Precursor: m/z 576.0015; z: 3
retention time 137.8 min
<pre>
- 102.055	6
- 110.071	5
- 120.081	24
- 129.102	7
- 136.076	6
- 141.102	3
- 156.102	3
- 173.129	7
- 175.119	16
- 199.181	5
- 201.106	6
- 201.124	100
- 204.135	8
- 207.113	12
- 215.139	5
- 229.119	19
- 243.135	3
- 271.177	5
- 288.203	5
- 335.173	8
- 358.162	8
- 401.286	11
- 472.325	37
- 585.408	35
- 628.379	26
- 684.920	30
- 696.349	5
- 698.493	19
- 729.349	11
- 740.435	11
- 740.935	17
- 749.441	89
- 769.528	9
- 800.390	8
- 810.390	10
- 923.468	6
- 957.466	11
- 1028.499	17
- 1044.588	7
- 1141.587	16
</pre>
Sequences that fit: {"DIELSRNEALIALLR": 0.99}
Molecular formula: C75H132N22O24; Taxon: Homo sapiens; Observed mass: 1724.983 Da
Peak assignments:
<pre>
- 102.055	6 "E immonium"
- 110.071	5 "unknown"
- 120.081	24 "unknown"
- 129.102	7 "unknown"
- 136.076	6 "unknown"
- 141.102	3 "unknown"
- 156.102	3 "unknown"
- 173.129	7 "unknown"
- 175.119	16 "y1+"
- 199.181	5 "unknown"
- 201.106	6 "unknown"
- 201.124	100 "a2+"
- 204.135	8 "unknown"
- 207.113	12 "unknown"
- 215.139	5 "IE-CO internal"
- 229.119	19 "b2+"
- 243.135	3 "IE internal"
- 271.177	5 "y2-NH3+"
- 288.203	5 "y2+"
- 335.173	8 "unknown"
- 358.162	8 "b3+"
- 401.286	11 "y3+"
- 472.325	37 "y4+"
- 585.408	35 "y5+"
- 628.379	26 "y11++"
- 684.920	30 "y12++"
- 696.349	5 "unknown"
- 698.493	19 "y6+"
- 729.349	11 "unknown"
- 740.435	11 "y13-H2O++"
- 740.935	17 "y13-NH3++"
- 749.441	89 "y13++"
- 769.528	9 "y7+"
- 800.390	8 "unknown"
- 810.390	10 "unknown"
- 923.468	6 "unknown"
- 957.466	11 "b8+"
- 1028.499	17 "b9+"
- 1044.588	7 "unknown"
- 1141.587	16 "b10+"
</pre>

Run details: Species: Homo sapiens. Experimental condition: material: stimulated saliva; extract: LysC and trypsin digest; method: nano-LC C18 reversed phase, Q Exactive HF, top12 DDA HCD. Peptides were fragmented with HCD.